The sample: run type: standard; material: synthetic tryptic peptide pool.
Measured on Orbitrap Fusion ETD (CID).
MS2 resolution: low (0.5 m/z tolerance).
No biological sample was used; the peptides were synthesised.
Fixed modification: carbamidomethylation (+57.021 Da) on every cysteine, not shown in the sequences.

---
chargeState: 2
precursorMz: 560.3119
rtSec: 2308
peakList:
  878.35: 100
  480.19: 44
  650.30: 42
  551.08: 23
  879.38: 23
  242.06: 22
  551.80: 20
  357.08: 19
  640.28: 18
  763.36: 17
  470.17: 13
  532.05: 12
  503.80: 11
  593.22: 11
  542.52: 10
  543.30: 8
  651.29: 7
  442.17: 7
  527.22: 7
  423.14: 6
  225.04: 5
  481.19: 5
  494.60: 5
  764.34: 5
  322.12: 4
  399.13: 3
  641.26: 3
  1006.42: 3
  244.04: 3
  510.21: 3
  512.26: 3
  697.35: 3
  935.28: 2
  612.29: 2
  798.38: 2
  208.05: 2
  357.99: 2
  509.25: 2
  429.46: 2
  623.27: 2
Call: IQDLGIGTFR (prob. 0.99)
Mods: none
Precursor neutral mass: 1118.609 Da
Identified fragments: y8 at 878.35, y4 at 480.19, y6 at 650.30, parent-18^2 at 551.08, y8 M+1 at 879.38, b2 at 242.06, b3 at 357.08, b6 at 640.28, y7 at 763.36, b4 at 470.17, y9^2 at 503.80, y5 at 593.22, y6 M+1 at 651.29, a4 at 442.17, b5 at 527.22, y3 at 423.14, b2-17 at 225.04, y4 M+1 at 481.19, y7 M+1 at 764.34, y2 at 322.12, b6 M+1 at 641.26, y9 at 1006.42, b5-17 at 510.21, b7 at 697.35, a6 at 612.29, b8 at 798.38, b3 M+1 at 357.99, b5-18 at 509.25, b6-17 at 623.27